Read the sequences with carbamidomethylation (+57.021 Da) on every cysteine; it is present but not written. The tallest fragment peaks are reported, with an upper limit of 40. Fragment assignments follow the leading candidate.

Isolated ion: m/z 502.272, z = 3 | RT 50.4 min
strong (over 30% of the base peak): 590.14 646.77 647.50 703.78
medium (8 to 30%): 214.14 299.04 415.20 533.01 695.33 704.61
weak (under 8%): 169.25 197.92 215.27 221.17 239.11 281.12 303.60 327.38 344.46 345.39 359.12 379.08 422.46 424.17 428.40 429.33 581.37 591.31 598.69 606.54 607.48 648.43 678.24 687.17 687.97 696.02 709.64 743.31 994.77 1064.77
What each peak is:
422.46	y3 +FKK
606.54	y5 +AL
1064.77	y9
533.01	y9(2+)
590.14	y10(2+) +N
646.77	y11(2+) +L
703.78	y12(2+) +N
214.14	b2 +VN
327.38	b3 +L
695.33	y12-NH3(2+)
Ranked matches: {"VNLNAEEEALFKK": "99%"}
Modifications: none | Organism: Sus scrofa | Order not fixed by the main ion series: A5-E8, A9-L10, F11-K13

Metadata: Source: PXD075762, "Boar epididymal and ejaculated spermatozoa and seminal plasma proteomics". The sample analysed here came from Sus scrofa domesticus. Sample details: strain: Pietrain; material: epididymal spermatozoa; health: mature fertile; fraction: gel band 16; extract: SDS extraction, SDS-PAGE in-gel tryptic digest. Proteolytic enzyme: trypsin. Spectra were acquired by CID fragmentation; the instrument was LTQ Orbitrap Velos. Low-resolution MS/MS; allow 0.5 m/z on fragment masses.